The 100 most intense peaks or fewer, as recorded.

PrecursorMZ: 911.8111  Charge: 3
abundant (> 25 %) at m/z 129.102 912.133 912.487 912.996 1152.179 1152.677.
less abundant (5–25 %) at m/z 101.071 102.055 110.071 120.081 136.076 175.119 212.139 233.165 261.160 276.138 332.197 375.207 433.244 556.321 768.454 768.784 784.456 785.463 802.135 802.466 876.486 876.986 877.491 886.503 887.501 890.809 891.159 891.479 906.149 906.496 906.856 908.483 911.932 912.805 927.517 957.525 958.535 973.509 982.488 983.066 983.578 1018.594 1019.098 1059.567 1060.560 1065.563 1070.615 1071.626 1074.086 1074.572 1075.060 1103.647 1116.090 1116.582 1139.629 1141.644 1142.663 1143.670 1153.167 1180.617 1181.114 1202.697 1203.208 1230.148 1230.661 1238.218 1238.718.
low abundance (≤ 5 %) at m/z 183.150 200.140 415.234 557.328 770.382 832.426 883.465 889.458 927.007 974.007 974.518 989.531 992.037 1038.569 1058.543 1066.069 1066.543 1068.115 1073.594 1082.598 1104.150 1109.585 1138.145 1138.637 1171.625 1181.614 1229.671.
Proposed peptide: M[+15.9949]KVETFETPQDAAKALAGEVAELIR
Match probability: 0.99
Modifications: oxidation on M1; Molecular formula: C119H197N31O40S; Matched intensity: 16%; Bond coverage: 10 of 24; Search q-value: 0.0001; Protein: Glucosamine-6-phosphate deaminase (nagB, B2UN29); Neutral mass: 2732.411 Da; Residues the ladder does not order: M1-K2, E4-E7, P9-K14, E19-I24
Assignments:
immonium Q	101.071
immonium E	102.055
immonium F	120.081
y1	175.119
b2-CH4SO	212.139
b2	276.138
b3	375.207
y7²⁺	415.234
y17²⁺	876.486
y17²⁺ isotope	876.986
y17²⁺ 2nd isotope	877.491
y8	886.503
y8 isotope	887.501
prec-NH3³⁺	906.149
y18²⁺	927.007
y18²⁺ isotope	927.517
y9	957.525
y9 isotope	958.535
y10	1070.615
y10 isotope	1071.626
y11	1141.644

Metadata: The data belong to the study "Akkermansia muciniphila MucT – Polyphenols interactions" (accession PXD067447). Taxonomy: Akkermansia muciniphila ATCC BAA-835. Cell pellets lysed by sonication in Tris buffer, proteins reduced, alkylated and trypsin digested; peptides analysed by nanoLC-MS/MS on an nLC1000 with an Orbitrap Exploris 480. Conditions of this sample: strain: MucT (ATCC BAA-835); material: cells; medium: basal medium; treatment: vehicle control; time: 21 h. Peptides were produced with trypsin as the protease. Peptides were fragmented with HCD and the spectra were recorded on Orbitrap Exploris 480.